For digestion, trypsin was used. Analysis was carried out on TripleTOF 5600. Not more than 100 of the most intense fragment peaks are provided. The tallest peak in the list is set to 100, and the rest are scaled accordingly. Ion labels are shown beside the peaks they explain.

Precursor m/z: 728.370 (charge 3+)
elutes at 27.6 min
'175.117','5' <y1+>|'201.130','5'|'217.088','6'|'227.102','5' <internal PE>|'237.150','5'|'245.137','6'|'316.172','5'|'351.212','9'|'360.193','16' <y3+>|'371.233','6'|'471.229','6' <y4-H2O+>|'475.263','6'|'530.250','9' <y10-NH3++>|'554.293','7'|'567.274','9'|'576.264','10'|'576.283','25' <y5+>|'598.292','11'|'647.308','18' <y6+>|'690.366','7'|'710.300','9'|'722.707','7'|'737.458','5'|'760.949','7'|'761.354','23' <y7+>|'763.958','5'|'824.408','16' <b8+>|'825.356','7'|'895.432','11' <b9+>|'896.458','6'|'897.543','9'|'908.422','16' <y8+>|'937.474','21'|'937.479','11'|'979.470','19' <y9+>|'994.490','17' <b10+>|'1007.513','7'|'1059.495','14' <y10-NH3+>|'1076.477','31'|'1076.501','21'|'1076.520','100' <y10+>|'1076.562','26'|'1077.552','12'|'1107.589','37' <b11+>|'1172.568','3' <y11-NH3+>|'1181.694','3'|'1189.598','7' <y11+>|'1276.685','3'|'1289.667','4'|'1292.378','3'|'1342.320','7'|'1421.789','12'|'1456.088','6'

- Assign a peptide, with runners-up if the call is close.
  AVPEPGWSAVIPAFNASEQGR
Chance of being right: 0.99